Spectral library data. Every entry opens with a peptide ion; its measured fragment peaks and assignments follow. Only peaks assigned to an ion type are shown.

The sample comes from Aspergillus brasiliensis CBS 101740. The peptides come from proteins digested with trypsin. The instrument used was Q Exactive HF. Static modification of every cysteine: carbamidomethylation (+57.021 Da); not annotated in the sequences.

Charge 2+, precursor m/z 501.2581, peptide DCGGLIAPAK
```
70.066|84 "immonium P",
84.081|84 "immonium K-NH3",
86.097|553 "immonium L/I",
88.039|104 "a1",
129.102|161 "y1-H2O",
130.086|94 "y1-NH3",
147.112|239 "y1",
169.096|119 "internal-AP",
218.150|76 "y2",
248.070|153 "a2",
276.064|208 "b2",
315.202|1000 "y3",
386.238|437 "y4",
390.108|109 "b4",
499.321|145 "y5",
669.428|118 "y7",
726.454|447 "y8"
```
Est. probability: 99%

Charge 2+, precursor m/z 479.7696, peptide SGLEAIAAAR
```
86.097|1000 "immonium L/I",
145.060|96 "b2",
171.112|58 "internal-GL",
175.118|184 "y1",
215.137|76 "internal-LE-CO",
243.133|99 "internal-LE",
258.144|118 "b3",
387.182|61 "b4",
388.228|214 "y4",
501.311|171 "y5",
572.351|328 "y6",
701.391|253 "y7"
```
Est. probability: 99%

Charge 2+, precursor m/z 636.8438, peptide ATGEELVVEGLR
```
102.055|209 "immonium E",
145.097|422 "a2",
159.076|302 "internal-TG",
173.091|344 "b2",
175.118|511 "y1",
187.070|463 "internal-GE",
212.104|268 "b3-H2O",
288.119|221 "internal-TGE",
316.113|215 "internal-GEE",
345.220|247 "y3",
457.243|207 "y4-NH3",
474.269|335 "y4",
573.331|816 "y5",
672.401|1000 "y6",
785.483|527 "y7",
914.526|526 "y8",
1100.589|601 "y10"
```
Est. probability: 99%

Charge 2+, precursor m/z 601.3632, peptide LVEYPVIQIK
```
84.045|88 "immonium E-H2O",
84.081|69 "immonium K-NH3",
86.097|721 "immonium L/I",
102.055|97 "immonium E",
129.102|230 "y1-H2O",
130.087|120 "y1-NH3",
136.076|131 "immonium Y",
147.112|165 "y1",
169.133|87 "internal-PV-CO",
185.165|1000 "a2",
197.130|86 "internal-PV",
213.160|493 "b2",
229.119|119 "internal-VE",
242.149|60 "internal-IQ",
310.214|125 "internal-PVI",
342.204|152 "b3",
349.232|146 "y6++",
370.245|61 "y3-H2O",
388.256|65 "y3",
438.271|223 "internal-PVIQ",
501.341|128 "y4",
551.357|141 "internal-PVIQI",
697.463|513 "y6",
860.521|102 "y7",
989.557|214 "y8"
```
Est. probability: 99%

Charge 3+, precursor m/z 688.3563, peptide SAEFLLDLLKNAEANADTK
```
159.076|1000 "b2",
248.160|703 "y2",
288.118|572 "b3",
342.201|395 "internal-LLD",
548.273|317 "b5",
587.806|365 "y11++",
619.305|364 "y6",
933.425|457 "y9"
```
Est. probability: 90%